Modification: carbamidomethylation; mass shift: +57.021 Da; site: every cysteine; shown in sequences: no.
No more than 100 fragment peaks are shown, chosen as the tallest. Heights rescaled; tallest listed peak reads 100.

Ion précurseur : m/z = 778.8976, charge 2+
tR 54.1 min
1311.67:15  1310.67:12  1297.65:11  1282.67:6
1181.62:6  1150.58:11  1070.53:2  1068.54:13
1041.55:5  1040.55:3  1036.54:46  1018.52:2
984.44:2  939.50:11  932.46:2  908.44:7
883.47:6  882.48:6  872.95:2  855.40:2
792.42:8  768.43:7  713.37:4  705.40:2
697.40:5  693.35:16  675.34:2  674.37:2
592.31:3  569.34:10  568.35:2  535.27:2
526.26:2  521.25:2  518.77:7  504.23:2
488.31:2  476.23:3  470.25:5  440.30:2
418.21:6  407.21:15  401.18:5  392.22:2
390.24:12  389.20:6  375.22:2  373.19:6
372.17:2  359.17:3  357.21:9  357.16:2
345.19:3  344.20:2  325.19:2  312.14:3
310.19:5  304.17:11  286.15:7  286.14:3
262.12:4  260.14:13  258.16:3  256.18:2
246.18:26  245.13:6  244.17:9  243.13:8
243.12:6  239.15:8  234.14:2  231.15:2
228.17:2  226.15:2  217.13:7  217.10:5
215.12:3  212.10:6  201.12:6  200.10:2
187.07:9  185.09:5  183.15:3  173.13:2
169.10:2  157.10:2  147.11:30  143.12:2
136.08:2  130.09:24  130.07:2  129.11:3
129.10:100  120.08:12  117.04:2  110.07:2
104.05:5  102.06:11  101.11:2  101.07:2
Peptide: MKFNPFVTSDRSK
Confidence: 99%
Not ruled out: none close
PTMs: none
Chemical formula: C69H109N19O20S
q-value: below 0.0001
Measured neutral mass: 1555.781 Da
Residues whose order the peaks leave open: S9-D10
Fragment assignments: [(147.11, "y1"), (234.14, "y2"), (390.24, "y3"), (592.31, "y5"), (693.35, "y6"), (792.42, "y7"), (939.50, "y8"), (470.25, "y8 2+"), (1036.54, "y9"), (518.77, "y9 2+"), (1150.58, "y10"), (1297.65, "y11"), (713.37, "y12 2+"), (260.14, "b2"), (407.21, "b3"), (521.25, "b4"), (129.10, "y1-H2O"), (130.09, "y1-NH3"), (675.34, "y6-H2O"), (1018.52, "y9-H2O"), (243.12, "b2-NH3"), (389.20, "b3-H2O"), (504.23, "b4-NH3"), (344.20, "int PFV"), (359.17, "int FNP"), (101.11, "imm. K"), (104.05, "imm. M"), (120.08, "imm. F")]
Probable co-eluting peptide: VRALEQANGELEVK/2 at m/z 778.43, with y2 246.18, b2 256.18, y3 375.22, b4 440.30, y4 488.31, b5 569.34, y6 674.37, b6 697.40, b7 768.43, b8 882.48, b10 1068.54, b11 1181.62, b12 1310.67

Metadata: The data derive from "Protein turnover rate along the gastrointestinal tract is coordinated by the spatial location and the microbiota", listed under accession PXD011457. The sample is from Mus musculus. Experimental condition: fraction: SAX fraction pH 11. The protease used was trypsin. Spectra were acquired by HCD fragmentation.